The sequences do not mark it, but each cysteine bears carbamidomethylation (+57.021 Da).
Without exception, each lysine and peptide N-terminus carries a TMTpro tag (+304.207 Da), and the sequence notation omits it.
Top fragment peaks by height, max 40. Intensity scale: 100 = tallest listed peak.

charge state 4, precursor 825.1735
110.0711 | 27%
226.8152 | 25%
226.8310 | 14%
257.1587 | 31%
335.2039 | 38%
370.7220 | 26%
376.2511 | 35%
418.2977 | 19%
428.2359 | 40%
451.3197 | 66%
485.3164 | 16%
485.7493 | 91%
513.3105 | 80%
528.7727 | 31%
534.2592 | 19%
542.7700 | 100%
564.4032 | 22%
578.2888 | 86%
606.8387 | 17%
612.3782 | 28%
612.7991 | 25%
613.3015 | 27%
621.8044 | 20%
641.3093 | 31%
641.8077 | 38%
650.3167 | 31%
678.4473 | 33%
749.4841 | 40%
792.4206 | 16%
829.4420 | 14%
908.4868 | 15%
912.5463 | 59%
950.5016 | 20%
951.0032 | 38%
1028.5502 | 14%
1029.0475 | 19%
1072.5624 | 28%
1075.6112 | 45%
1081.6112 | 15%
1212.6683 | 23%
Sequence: AHVGADDNASGVSGVMELAHYYANLK
How sure: likely, 75%
Runners-up: AHVGADDNASGVAGVM[Oxidation]ELAHYYANLK [unlikely, 20%]
More than one peptide fits the precursor and some of the fragments.
Measured neutral mass: 3296.665 Da
Peak labels (best match):
m/z 542.7700: b8(2+)
m/z 485.7493: b7(2+)
m/z 578.2888: b9(2+)
m/z 513.3105: b2
m/z 451.3197: y1
m/z 912.5463: y5
m/z 1075.6112: y6
m/z 428.2359: b6(2+)
m/z 749.4841: y4
m/z 335.2039: b4(2+)
m/z 951.0032: y14(2+) M+1
m/z 641.8077: b11-NH3(2+)
m/z 376.2511: b1
m/z 678.4473: y3
m/z 257.1587: b2(2+)
m/z 650.3167: b11(2+)
m/z 641.3093: b11-H2O(2+)
m/z 612.3782: b3
m/z 110.0711: Imm-H
m/z 613.3015: b10-H2O(2+) M+1
m/z 370.7220: b5(2+)
m/z 612.7991: b10-H2O(2+)
m/z 1212.6683: y7
m/z 564.4032: y2
m/z 950.5016: y14(2+)
m/z 621.8044: b10(2+)
m/z 1029.0475: y16(2+) M+1
m/z 534.2592: b8-NH3(2+)
m/z 606.8387: y7(2+)
m/z 485.3164: a2
m/z 1028.5502: y16(2+)

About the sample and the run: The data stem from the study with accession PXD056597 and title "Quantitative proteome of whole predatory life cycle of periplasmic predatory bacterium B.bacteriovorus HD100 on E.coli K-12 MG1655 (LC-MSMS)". The sample under study is from Bdellovibrio bacteriovorus HD100. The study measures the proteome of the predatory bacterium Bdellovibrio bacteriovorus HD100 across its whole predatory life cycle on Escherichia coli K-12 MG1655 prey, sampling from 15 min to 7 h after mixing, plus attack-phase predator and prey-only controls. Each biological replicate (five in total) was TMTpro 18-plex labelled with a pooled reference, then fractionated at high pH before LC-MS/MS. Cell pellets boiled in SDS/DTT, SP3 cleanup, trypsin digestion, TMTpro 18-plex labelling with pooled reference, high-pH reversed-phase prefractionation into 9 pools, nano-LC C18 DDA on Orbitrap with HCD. The protein sample was treated with trypsin for digestion. For these measurements the instrument was Orbitrap Fusion Lumos.